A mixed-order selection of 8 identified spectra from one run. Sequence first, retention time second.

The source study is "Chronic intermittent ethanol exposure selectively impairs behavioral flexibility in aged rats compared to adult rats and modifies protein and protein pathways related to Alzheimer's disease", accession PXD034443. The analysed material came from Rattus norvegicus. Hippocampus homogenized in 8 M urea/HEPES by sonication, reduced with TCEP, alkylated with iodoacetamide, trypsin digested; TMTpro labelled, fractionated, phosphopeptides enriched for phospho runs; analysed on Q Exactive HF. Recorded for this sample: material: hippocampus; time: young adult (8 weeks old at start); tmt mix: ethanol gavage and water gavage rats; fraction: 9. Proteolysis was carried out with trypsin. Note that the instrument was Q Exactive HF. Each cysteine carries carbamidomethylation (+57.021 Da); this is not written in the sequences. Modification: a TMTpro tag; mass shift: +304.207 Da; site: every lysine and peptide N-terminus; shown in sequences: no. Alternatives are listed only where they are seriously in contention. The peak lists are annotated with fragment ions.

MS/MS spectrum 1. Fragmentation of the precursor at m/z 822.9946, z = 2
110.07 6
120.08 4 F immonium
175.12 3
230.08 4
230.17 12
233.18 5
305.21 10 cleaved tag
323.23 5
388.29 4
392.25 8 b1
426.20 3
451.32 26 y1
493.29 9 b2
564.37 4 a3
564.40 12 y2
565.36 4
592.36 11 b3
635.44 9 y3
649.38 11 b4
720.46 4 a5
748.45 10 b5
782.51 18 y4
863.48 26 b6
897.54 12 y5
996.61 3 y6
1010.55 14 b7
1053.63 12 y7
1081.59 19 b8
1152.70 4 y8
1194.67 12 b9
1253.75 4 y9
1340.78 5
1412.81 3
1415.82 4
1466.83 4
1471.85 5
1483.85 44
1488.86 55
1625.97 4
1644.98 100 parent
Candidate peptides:
1. STVGVDFALK (firm)
tR = 84.2 min

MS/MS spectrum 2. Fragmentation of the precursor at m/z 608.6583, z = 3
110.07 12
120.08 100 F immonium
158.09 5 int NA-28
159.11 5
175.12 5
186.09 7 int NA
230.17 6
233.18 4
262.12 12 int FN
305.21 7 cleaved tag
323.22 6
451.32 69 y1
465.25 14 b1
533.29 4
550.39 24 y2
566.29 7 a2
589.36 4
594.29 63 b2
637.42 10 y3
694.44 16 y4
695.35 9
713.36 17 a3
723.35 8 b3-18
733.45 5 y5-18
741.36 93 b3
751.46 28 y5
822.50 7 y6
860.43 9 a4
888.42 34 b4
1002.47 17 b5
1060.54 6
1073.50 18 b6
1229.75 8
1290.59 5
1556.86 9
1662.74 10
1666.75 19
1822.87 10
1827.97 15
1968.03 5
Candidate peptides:
1. CEFFNAGGSVK (firm)
tR = 72.5 min

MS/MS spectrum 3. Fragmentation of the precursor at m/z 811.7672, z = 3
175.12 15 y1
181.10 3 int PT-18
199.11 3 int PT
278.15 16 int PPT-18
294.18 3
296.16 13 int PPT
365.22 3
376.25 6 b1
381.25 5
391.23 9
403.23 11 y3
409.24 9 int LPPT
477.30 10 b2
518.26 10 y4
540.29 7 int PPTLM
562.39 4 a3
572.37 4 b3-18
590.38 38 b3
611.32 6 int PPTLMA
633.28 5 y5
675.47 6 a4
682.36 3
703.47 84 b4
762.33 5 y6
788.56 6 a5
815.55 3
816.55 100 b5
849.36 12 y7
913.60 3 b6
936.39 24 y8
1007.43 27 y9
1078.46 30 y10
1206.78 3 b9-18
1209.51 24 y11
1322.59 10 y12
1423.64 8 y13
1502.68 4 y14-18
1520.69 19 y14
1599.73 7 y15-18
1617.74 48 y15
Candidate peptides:
1. ATLLLPPTLMAASSEDDIDR (firm)
tR = 103.8 min

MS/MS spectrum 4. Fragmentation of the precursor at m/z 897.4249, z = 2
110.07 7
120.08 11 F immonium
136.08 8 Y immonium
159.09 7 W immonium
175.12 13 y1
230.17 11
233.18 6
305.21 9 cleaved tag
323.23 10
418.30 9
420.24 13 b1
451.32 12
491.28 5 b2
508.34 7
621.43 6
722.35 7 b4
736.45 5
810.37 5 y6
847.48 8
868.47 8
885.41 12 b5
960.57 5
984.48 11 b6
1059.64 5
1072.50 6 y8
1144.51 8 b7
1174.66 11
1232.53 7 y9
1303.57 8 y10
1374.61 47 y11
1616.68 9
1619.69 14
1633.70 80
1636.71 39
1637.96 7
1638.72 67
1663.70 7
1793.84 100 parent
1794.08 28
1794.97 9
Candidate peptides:
1. DAACYVCWAFAR (firm)
tR = 91.0 min

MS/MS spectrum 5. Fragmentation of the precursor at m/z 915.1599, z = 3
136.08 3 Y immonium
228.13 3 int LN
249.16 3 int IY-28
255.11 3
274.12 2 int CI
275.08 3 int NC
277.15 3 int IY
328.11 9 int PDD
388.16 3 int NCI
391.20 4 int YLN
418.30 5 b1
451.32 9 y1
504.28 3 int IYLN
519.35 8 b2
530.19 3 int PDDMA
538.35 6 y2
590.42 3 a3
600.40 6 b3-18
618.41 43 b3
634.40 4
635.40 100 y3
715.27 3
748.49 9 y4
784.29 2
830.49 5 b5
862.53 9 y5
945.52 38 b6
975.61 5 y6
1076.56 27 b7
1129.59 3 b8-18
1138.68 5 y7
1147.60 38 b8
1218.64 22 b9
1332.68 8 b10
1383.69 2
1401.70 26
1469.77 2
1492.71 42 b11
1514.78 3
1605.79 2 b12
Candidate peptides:
1. LTVPDDMAANCIYLNIPSK (firm)
tR = 100.7 min

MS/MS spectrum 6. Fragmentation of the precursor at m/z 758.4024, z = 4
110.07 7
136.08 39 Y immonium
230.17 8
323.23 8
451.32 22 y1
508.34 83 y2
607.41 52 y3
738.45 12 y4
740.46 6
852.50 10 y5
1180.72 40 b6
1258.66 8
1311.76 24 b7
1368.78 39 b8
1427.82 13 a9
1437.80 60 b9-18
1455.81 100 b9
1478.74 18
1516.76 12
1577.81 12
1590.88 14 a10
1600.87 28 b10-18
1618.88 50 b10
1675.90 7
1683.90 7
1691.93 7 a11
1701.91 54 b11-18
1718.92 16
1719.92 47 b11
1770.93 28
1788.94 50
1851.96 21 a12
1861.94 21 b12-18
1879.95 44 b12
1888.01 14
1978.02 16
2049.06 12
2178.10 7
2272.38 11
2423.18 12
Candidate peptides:
1. KVTAGDMGSYTCVAENMVGK (firm)
tR = 82.3 min

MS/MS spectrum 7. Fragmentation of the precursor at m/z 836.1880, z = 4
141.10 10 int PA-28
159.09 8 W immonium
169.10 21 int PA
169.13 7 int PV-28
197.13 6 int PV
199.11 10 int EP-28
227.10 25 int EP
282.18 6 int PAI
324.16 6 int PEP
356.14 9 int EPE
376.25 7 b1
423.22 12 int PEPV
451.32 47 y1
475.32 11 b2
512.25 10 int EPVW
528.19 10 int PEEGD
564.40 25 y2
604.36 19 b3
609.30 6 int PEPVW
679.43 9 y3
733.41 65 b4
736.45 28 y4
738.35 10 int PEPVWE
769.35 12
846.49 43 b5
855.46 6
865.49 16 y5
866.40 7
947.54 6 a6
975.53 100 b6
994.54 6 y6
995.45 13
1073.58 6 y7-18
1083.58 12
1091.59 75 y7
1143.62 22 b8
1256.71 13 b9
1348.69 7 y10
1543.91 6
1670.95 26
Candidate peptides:
1. AVEELEPAIPEPVWEGAEPEEGDIK (firm)
tR = 100.8 min

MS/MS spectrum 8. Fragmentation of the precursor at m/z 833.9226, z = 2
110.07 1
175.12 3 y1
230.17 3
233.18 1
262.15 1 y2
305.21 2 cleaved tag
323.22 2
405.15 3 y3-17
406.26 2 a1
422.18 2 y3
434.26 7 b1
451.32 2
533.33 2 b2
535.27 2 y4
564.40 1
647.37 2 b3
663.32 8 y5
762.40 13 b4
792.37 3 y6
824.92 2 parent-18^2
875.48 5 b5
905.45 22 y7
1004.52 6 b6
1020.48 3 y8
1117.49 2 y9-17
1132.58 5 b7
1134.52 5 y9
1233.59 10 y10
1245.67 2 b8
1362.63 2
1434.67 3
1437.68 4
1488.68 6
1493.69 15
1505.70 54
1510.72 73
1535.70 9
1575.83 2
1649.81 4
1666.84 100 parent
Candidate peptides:
1. EVNDIEQICSR (firm)
tR = 58.7 min